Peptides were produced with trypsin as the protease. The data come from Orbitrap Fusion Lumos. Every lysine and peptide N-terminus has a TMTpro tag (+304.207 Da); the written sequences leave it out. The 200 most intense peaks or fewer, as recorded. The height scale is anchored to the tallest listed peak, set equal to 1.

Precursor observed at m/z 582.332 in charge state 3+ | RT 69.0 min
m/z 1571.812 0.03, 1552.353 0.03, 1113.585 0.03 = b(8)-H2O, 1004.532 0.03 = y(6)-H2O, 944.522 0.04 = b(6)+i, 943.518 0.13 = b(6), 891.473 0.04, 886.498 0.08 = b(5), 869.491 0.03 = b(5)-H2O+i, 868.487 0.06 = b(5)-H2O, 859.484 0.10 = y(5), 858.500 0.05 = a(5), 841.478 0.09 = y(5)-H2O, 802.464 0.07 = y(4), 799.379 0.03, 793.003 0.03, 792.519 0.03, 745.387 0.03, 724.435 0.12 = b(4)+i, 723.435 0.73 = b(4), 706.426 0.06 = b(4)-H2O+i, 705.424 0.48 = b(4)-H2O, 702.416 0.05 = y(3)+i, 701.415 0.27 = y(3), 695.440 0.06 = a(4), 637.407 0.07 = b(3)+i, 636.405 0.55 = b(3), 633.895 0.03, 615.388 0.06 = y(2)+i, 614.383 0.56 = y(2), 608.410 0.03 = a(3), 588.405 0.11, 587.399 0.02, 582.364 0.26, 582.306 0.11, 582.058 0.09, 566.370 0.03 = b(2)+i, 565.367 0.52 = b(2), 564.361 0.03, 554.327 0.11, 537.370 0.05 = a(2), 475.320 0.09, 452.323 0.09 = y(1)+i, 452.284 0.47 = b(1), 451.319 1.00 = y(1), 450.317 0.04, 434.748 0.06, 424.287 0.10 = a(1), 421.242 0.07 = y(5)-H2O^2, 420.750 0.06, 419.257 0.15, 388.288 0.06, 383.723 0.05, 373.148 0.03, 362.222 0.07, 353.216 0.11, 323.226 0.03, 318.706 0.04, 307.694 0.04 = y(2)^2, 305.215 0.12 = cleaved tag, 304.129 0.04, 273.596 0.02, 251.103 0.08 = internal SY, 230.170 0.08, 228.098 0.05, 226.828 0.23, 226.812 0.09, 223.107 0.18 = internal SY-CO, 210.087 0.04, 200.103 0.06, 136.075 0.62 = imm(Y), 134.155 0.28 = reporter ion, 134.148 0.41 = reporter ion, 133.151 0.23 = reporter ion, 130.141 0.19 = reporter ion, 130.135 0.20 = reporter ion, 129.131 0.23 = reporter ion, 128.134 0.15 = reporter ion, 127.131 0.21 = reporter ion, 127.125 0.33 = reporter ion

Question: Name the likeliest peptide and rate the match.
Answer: FIASYGTSYK - 99%